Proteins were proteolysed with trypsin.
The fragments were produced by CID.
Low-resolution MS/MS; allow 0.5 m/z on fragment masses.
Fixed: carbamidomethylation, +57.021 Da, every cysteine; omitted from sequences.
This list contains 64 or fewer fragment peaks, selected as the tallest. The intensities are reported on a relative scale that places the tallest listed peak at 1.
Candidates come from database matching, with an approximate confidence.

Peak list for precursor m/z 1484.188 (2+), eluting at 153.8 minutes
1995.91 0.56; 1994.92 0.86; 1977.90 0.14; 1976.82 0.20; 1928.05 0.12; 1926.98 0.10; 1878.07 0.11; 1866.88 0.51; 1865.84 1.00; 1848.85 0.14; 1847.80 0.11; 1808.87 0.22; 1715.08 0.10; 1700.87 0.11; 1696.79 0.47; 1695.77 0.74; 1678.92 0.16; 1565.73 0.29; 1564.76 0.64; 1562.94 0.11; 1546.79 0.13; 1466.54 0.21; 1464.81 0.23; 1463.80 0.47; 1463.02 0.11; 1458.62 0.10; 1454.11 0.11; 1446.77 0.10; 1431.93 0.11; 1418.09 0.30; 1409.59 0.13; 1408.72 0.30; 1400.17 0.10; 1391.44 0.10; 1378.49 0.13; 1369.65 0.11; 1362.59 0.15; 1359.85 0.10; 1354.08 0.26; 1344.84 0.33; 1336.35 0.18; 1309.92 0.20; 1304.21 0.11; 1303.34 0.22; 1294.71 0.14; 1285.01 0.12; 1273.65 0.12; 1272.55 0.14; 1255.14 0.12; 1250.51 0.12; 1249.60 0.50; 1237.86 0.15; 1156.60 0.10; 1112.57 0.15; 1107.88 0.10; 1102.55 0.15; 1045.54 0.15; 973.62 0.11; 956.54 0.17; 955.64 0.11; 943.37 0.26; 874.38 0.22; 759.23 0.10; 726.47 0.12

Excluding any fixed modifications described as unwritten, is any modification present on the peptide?
No, none to report.

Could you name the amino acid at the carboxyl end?
That is aspartate (D).

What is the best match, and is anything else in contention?
VLNDDFGLVEGLMTTIHAYTGDQNTQD 0.99

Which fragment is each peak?
1112.57  y10
1249.60  y11
1362.59  y12
1463.80  y13
1564.76  y14
1695.77  y15
1808.87  y16
1865.84  y17
1994.92  y18
874.38  b8
973.62  b9
1102.55  b10
1272.55  b12
1926.98  b18
1045.54  b19++
1303.34  b24++
1848.85  y17-NH3
956.54  b9-NH3
1700.87  b16-H2O
1250.51  y11 isotope
1273.65  b12 isotope
1464.81  y13 isotope
1565.73  y14 isotope
1696.79  y15 isotope
1866.88  y17 isotope
1928.05  b18 isotope
1995.91  y18 isotope

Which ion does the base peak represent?
The signal at m/z 1865.84 corresponds to y17, namely the last 17 residues (GLMTTIHAYTGDQNTQD), charge 1+.